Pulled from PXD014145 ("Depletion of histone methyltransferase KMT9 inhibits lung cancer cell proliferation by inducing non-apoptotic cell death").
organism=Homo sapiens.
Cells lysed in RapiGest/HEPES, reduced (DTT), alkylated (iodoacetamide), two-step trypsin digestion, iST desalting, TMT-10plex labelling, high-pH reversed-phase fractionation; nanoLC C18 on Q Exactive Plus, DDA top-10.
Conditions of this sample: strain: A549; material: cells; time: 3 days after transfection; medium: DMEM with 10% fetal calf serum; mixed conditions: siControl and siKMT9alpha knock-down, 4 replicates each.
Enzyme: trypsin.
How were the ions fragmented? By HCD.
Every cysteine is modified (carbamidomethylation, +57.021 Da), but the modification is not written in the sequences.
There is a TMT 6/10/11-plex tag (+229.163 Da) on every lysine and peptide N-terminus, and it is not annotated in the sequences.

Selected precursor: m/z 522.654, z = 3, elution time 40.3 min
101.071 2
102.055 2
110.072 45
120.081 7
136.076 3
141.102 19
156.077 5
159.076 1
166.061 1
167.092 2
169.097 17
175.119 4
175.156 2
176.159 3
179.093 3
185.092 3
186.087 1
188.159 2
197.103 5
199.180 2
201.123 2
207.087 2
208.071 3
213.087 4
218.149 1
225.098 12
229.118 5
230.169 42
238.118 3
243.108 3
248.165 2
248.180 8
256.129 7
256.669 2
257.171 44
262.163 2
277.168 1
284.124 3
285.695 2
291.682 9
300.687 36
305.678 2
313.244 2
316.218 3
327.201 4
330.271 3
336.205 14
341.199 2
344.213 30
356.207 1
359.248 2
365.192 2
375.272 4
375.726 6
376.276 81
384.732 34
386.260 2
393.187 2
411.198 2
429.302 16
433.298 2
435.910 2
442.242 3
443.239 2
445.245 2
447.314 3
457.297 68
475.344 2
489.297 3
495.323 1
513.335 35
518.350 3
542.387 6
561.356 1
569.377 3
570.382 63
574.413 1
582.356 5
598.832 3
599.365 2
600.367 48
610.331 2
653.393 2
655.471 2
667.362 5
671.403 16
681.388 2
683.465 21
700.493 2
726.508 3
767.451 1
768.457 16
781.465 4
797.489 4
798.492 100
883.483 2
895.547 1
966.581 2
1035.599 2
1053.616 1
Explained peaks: b5 = 798.492, y1 = 376.276, b2 = 457.297, b3 = 570.382, y3 = 600.367, immonium H = 110.072, y2^2 = 257.171, tag ion = 230.169, y3^2 = 300.687, y2 = 513.335, y5^2 = 384.732, b1 = 344.213, b4 = 683.465, internal PA-CO = 141.102, internal PA = 169.097, y4 = 671.403, a2 = 429.302, y5 = 768.457, y4^2 = 336.205, internal SH = 225.098, y3-H2O^2 = 291.682, internal PAS = 256.129, a3 = 542.387, y5-H2O^2 = 375.726, internal SH-CO = 197.103, y3-H2O = 582.356, internal LD = 229.118, y4-H2O^2 = 327.201, b5-NH3 = 781.465, internal DP = 213.087, internal DP-CO = 185.092, y6^2 = 442.242, a1 = 316.218, internal PAS-H2O = 238.118, internal DPA = 284.124, y6 = 883.483, internal PASH = 393.187, a4 = 655.471, y4-H2O = 653.393, internal SH-H2O = 207.087, y1-NH3 = 359.248, b7 = 966.581, b8-H2O = 1035.599, internal LD-CO = 201.123, internal AS = 159.076, b8 = 1053.616, y2-H2O = 495.323, b6 = 895.547
Candidate peptides:
- NLLLDPASHK | 0.99
Calculated monoisotopic mass: 1564.9343 Da
Intensity explained: 87%
Backbone bonds with an ion: 9 of 9
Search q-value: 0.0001